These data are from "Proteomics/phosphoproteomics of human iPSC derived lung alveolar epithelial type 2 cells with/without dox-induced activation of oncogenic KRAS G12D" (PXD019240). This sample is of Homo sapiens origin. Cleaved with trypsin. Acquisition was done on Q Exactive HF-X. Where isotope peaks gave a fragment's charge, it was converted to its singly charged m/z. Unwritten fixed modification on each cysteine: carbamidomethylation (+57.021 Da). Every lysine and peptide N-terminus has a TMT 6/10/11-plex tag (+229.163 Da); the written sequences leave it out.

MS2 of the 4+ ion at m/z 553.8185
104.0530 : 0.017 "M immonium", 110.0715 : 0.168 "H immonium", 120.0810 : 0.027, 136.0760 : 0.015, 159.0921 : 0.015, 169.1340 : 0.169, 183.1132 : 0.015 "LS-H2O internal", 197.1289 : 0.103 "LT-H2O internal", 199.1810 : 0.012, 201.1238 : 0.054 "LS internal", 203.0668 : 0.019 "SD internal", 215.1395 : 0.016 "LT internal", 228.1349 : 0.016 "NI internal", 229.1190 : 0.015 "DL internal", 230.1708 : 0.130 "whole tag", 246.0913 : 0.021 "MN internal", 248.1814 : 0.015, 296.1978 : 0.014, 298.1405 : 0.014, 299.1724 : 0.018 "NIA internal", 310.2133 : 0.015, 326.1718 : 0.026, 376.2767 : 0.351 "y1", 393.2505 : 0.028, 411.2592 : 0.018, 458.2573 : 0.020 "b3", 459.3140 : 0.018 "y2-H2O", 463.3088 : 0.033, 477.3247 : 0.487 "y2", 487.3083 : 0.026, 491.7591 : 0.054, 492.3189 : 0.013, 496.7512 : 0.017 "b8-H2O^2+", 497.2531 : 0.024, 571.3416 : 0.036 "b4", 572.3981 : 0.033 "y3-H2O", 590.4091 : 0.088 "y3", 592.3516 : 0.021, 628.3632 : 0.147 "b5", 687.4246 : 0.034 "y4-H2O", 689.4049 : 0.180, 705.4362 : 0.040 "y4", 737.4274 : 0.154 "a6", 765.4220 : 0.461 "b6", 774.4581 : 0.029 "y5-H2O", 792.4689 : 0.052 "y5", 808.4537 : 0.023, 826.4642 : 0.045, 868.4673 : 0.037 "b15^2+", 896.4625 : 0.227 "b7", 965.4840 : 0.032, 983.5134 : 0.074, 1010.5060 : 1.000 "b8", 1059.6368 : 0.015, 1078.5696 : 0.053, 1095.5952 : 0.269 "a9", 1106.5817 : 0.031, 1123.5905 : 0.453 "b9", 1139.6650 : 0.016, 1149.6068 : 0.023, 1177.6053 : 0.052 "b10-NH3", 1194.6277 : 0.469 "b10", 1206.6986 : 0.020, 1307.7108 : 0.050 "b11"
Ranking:
1. NGGLGHMNIALLSDLTK [99%]
PTMs: only the fixed ones
Calculated mass: 2211.2451 Da
Error: -0.1 ppm
Intensity explained: 83%
Backbone bonds with an ion: 14 of 16
Protein match: Thioredoxin-dependent peroxide reductase, mitochondrial (PRDX3, P30048)
Position in protein: 150-166
Protein's organism: Homo sapiens
Neutral mass: 2211.245 Da
Order not shown by the fragments: N1-G3